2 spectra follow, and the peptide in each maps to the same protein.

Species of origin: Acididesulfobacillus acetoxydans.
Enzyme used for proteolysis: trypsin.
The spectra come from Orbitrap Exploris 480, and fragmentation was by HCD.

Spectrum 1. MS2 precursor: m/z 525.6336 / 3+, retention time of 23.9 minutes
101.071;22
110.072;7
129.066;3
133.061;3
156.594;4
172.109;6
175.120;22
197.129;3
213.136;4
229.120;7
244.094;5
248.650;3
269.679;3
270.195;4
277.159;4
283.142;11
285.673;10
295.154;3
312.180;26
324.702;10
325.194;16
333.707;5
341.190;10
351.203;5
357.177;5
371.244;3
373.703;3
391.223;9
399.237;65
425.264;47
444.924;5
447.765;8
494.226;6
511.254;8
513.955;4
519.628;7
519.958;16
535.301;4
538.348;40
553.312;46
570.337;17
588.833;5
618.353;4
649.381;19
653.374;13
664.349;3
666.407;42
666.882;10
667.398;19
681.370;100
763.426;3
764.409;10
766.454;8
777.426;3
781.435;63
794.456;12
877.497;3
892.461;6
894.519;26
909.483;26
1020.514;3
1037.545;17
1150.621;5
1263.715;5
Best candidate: RIEPGQLDQLLHR
Confidence: 0.99
Runners-up: -
What each peak is:
101.071;22 = imm. Q
110.072;7 = imm. H
129.066;3 = none
133.061;3 = none
156.594;4 = y2^2
172.109;6 = none
175.120;22 = y1
197.129;3 = none
213.136;4 = y3^2
229.120;7 = int(LD)
244.094;5 = int(DQ)
248.650;3 = b4^2
269.679;3 = y4^2
270.195;4 = b2
277.159;4 = b5^2
283.142;11 = int(PGQ)
285.673;10 = none
295.154;3 = y2-17
312.180;26 = y2
324.702;10 = none
325.194;16 = y5-17^2
333.707;5 = y5^2
341.190;10 = b6^2
351.203;5 = none
357.177;5 = int(QLD)
371.244;3 = a3
373.703;3 = none
391.223;9 = y6^2
399.237;65 = b3
425.264;47 = y3
444.924;5 = none
447.765;8 = y7^2
494.226;6 = none
511.254;8 = int(PGQLD)
513.955;4 = none
519.628;7 = precursor-18^3
519.958;16 = precursor-17^3
535.301;4 = b5-18
538.348;40 = y4
553.312;46 = b5
570.337;17 = none
588.833;5 = y10^2
618.353;4 = none
649.381;19 = y5-17
653.374;13 = a6
664.349;3 = b6-17
666.407;42 = y5
666.882;10 = none
667.398;19 = none
681.370;100 = b6
763.426;3 = y6-18
764.409;10 = y6-17
766.454;8 = none
777.426;3 = b7-17
781.435;63 = y6
794.456;12 = b7
877.497;3 = y7-17
892.461;6 = b8-17
894.519;26 = y7
909.483;26 = b8
1020.514;3 = b9-17
1037.545;17 = b9
1150.621;5 = b10
1263.715;5 = b11

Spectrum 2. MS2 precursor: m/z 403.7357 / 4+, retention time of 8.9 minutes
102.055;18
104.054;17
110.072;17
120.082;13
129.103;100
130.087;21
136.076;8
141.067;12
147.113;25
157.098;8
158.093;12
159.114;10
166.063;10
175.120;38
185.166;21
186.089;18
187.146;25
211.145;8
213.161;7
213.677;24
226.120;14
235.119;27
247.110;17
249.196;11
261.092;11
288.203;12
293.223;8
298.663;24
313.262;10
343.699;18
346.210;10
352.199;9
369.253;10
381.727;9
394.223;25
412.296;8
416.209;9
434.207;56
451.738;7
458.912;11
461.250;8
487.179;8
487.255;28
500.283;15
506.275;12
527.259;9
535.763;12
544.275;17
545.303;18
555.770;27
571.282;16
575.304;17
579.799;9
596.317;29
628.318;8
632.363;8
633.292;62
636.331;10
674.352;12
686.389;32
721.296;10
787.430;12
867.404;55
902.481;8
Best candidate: LKVLANADTPKDAQK
Confidence: 0.98
Runners-up: -
What each peak is:
102.055;18 = none
104.054;17 = none
110.072;17 = none
120.082;13 = none
129.103;100 = y1-18
130.087;21 = y1-17
136.076;8 = none
141.067;12 = none
147.113;25 = y1
157.098;8 = none
158.093;12 = none
159.114;10 = none
166.063;10 = none
175.120;38 = none
185.166;21 = none
186.089;18 = none
187.146;25 = none
211.145;8 = none
213.161;7 = none
213.677;24 = none
226.120;14 = none
235.119;27 = none
247.110;17 = none
249.196;11 = none
261.092;11 = none
288.203;12 = none
293.223;8 = none
298.663;24 = none
313.262;10 = a3
343.699;18 = y6^2
346.210;10 = y3
352.199;9 = none
369.253;10 = none
381.727;9 = none
394.223;25 = y7^2
412.296;8 = int(KVLA)
416.209;9 = none
434.207;56 = none
451.738;7 = y8^2
458.912;11 = none
461.250;8 = none
487.179;8 = none
487.255;28 = y9^2
500.283;15 = y14^3
506.275;12 = none
527.259;9 = none
535.763;12 = y10-17^2
544.275;17 = y10^2
545.303;18 = none
555.770;27 = none
571.282;16 = y11-17^2
575.304;17 = none
579.799;9 = y11^2
596.317;29 = none
628.318;8 = none
632.363;8 = none
633.292;62 = none
636.331;10 = y12^2
674.352;12 = none
686.389;32 = y6
721.296;10 = none
787.430;12 = y7
867.404;55 = none
902.481;8 = y8

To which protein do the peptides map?
Pyruvate, phosphate dikinase (DEACI_1288, A0A8S0X7P4).

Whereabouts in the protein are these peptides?
RIEPGQLDQLLHR (365-377), LKVLANADTPKDAQK (530-544).

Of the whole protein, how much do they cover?
Coverage by residue: 28 of 880 (3%).